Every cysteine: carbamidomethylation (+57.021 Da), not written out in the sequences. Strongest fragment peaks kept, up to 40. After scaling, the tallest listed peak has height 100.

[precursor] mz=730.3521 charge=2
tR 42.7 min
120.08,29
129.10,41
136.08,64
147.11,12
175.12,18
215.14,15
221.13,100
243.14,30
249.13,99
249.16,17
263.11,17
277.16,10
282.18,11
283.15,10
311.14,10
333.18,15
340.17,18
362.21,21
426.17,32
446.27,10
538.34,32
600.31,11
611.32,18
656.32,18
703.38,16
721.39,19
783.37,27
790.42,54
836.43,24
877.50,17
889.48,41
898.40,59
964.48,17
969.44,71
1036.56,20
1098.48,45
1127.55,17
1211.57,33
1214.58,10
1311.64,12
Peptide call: TFLEAN(deam)GDTTAYR - 99%
PTMs: deamidation on N6 | Calculated mass: 1458.6627 Da | Precursor error: +18.5 ppm | Intensity explained: 55% | Bonds covered: 7 of 12 | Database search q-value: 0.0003 | Species: Carnobacterium maltaromaticum | Measured neutral mass: 1458.690 Da
Peak labels: a2 at 221.13 | b2 at 249.13 | y9 at 969.44 | imm. Y at 136.08 | y8 at 898.40 | y10 at 1098.48 | y11 at 1211.57 | internal LE at 243.14 | imm. F at 120.08 | y7 at 783.37 | b3 at 362.21 | y5 at 611.32 | y1 at 175.12 | internal LE-CO at 215.14

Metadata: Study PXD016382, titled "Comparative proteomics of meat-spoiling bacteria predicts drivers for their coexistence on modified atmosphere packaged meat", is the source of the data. Sample details: material: bacterial cells; medium: meat simulation medium; time: exponential growth phase. Peptides were generated by digestion with trypsin. Spectra were recorded on Q Exactive HF-X using HCD fragmentation.